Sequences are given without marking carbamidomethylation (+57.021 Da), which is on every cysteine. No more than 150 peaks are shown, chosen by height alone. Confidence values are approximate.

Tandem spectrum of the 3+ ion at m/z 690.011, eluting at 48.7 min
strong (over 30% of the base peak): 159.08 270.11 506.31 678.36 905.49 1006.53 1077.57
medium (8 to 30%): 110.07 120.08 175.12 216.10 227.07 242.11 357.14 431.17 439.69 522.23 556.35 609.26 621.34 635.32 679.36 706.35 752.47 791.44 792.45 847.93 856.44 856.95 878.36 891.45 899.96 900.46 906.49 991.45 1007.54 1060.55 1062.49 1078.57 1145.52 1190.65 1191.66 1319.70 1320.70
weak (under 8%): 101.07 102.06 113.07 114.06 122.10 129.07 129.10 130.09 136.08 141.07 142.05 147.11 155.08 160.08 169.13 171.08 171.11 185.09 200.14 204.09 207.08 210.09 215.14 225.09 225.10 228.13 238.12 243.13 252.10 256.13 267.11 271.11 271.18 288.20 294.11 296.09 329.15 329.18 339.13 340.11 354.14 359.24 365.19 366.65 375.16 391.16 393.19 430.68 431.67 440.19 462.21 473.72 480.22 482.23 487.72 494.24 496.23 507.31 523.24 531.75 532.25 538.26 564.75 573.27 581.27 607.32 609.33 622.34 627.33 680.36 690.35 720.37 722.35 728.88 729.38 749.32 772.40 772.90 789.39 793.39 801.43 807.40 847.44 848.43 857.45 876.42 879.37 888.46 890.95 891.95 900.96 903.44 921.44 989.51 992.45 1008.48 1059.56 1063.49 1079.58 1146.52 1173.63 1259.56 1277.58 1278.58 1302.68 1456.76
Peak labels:
678.36,y6
270.11,b2
159.08,internal AS
1077.57,y10
506.31,y4
1006.53,y9
905.49,y8
791.44,y7
242.11,a2
357.14,b3
1190.65,y11
899.96,y17++
679.36,y6 iso1
856.44,y16++
120.08,immonium F
900.46,y17++ iso1
621.34,y5
878.36,b8
1078.57,y10 iso1
856.95,y16++ iso1
522.23,internal PASHE
175.12,y1
1319.70,y12
991.45,b9
439.69,b8++
1062.49,b10
431.17,b8-NH3++
110.07,immonium H
1007.54,y9 iso1
891.45,y17-NH3++
1191.66,y11 iso1
792.45,y7 iso1
216.10,internal QS
906.49,y8 iso1
635.32,internal PASHEI
847.93,y16-NH3++
1320.70,y12 iso1
1060.55,y10-NH3
1145.52,b11-H2O
1277.58,b12
102.06,immonium E
359.24,y3
340.11,b3-NH3
507.31,y4 iso1
728.88,y13++
252.10,b2-H2O
354.14,internal SHE
989.51,y9-NH3
890.95,y17-H2O++
1063.49,b10 iso1
271.11,b2 iso1
496.23,b9++
431.67,b8-NH3++ iso1
225.10,internal SH
573.27,b11-H2O++
200.14,internal NL-CO
891.95,y17-NH3++ iso1
772.40,y14++
848.43,y16-NH3++ iso1
440.19,b8++ iso1
879.37,b8 iso1
847.44,y16-H2O++
772.90,y14++ iso1
523.24,internal PASHE iso1
329.15,a3
992.45,b9 iso1
1173.63,y11-NH3
487.72,b9-NH3++
900.96,y17++ iso2
531.75,b10++
888.46,y8-NH3
1259.56,b12-H2O
243.13,internal EI
141.07,internal AS-H2O
749.32,b7
339.13,b3-H2O
267.11,internal HE
430.68,b8-H2O++
171.11,internal LG
366.65,b7-NH3++
393.19,internal PASH
1456.76,y13
1059.56,y10-H2O
375.16,b7++
142.05,b1
101.07,immonium Q
114.06,a1
160.08,internal AS iso1
729.38,y13++ iso1
622.34,y5 iso1
1146.52,b11-H2O iso1
228.13,internal NL
1302.68,y12-NH3
185.09,internal SP
271.18,y2-NH3
256.13,internal SPA
215.14,internal EI-CO
1278.58,b12 iso1
857.45,y16++ iso2
238.12,internal SPA-H2O
288.20,y2
1079.58,y10 iso2
532.25,b10++ iso1
720.37,y13-NH3++
391.16,internal GDFA
329.18,internal TNL
680.36,y6 iso2
Suggested sequence: [Delta:H(2)C(2)]-DQSPASHEIATNLGDFALR, 40%; [Delta:H(2)C(2)]-DQSPASHEIATNLGDFAIR, 40%
The sequence fits with Ile and with Leu.

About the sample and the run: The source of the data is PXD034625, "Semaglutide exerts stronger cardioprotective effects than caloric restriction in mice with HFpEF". Organism of origin: Mus musculus. Recorded for this sample: material: blood plasma. Cleavage enzyme: trypsin. Fragmentation by HCD.